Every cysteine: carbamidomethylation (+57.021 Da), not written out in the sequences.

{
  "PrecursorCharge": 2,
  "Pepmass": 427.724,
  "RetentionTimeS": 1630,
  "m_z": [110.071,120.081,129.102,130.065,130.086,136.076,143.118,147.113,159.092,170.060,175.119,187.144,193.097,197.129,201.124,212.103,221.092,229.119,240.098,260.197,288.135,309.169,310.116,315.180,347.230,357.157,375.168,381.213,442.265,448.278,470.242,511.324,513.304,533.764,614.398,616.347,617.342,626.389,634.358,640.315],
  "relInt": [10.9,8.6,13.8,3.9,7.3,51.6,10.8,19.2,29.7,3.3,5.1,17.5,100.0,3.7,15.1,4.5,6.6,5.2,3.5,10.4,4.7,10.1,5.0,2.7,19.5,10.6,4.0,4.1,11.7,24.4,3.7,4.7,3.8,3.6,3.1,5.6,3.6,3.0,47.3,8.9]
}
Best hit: GYWTSLK
Reliability: 0.85
Other possibilities: TLCVSFK [0.10]
Modifications: none | Explained intensity: 74% | Bond coverage: 5 of 6 | Precursor neutral mass: 853.433 Da | Stretches of unproven order: G1-Y2
Annotated peaks under the best match:
129.102: y1-H2O
130.086: y1-NH3
136.076: imm. Y
147.113: y1
159.092: imm. W
193.097: a2
201.124: int. SL
221.092: b2
260.197: y2
288.135: int. WT
309.169: y5-NH3++
347.230: y3
357.157: int. WTS-H2O
375.168: int. WTS
448.278: y4
616.347: y5-H2O
634.358: y5

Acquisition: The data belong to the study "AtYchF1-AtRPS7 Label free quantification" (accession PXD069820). Biological source: Arabidopsis thaliana. Enzyme used for proteolysis: trypsin. MS/MS on Orbitrap Fusion Lumos, fragmentation by HCD.